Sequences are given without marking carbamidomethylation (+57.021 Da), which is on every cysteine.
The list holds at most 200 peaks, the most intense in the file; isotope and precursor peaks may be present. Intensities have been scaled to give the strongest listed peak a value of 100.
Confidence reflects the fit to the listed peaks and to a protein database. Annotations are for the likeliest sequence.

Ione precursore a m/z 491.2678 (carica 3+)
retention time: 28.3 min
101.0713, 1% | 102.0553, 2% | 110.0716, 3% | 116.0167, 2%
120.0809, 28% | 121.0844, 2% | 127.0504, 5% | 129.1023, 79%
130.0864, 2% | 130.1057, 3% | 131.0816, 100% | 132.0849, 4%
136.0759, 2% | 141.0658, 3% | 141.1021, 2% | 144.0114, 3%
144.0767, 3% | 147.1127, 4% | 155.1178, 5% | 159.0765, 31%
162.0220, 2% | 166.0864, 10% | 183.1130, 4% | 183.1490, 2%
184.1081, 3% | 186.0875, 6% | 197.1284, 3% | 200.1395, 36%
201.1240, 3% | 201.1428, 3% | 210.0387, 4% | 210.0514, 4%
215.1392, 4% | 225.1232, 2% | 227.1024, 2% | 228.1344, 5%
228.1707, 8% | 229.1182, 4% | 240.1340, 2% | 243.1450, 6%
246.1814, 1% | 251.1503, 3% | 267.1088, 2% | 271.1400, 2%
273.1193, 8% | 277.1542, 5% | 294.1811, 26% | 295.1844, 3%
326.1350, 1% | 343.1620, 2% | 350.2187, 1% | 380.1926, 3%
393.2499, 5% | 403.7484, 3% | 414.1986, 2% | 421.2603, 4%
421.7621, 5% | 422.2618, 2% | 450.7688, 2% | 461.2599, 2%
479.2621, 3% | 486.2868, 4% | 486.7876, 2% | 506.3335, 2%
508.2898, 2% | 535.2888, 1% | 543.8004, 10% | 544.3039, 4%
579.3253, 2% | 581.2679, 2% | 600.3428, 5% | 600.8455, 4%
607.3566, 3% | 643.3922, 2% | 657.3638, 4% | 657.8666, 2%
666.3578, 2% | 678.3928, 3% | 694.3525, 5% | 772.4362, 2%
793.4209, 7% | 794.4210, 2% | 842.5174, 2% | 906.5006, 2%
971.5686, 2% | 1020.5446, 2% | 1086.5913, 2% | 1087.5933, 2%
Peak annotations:
102.0553 immonium E
110.0716 immonium H
120.0809 immonium F
121.0844 immonium F 13C
131.0816 a2+
132.0849 a2+ 13C
141.0658 b2-H2O+
159.0765 b2+
166.0864 y1+
186.0875 int AN
197.1284 y3++
200.1395 int AK
201.1240 int ID-CO
201.1428 int AK 13C
228.1344 int NI
228.1707 int VK
229.1182 int ID
251.1503 int HL
267.1088 int EH
273.1193 b3+
277.1542 y2-NH3+
294.1811 y2+
295.1844 y2+ 13C
343.1620 int NID
350.2187 int HLV
380.1926 int EHL
393.2499 y3+
414.1986 int ANID
450.7688 y7++
479.2621 int EHLV
486.2868 y8++
486.7876 y8++ 13C
506.3335 y4+
508.2898 int KEHL
535.2888 y9-NH3++
543.8004 y9++
544.3039 y9++ 13C
600.3428 y10++
600.8455 y10++ 13C
643.3922 y5+
657.3638 y11++
657.8666 y11++ 13C
772.4362 y6+
971.5686 y8+
1086.5913 y9+
1087.5933 y9+ 13C
Suggested sequence: SANIDAKEHLVKF
P(correct): 99%
Mods: none | Molecular formula: C66H106N18O20 | Calculated monoisotopic mass: 1470.7831 Da | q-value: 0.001 | Observed mass: 1470.782 Da

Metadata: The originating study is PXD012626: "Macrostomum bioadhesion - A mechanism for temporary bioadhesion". Sample organism: Macrostomum lignano. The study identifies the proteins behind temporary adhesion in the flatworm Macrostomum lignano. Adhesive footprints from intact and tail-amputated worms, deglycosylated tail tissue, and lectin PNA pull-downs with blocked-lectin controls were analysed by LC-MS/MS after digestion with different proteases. The sample: strain: DV1; material: adhesive footprints. The protease used was chymotrypsin. The fragmentation method was HCD, and the measurements were made on Q Exactive.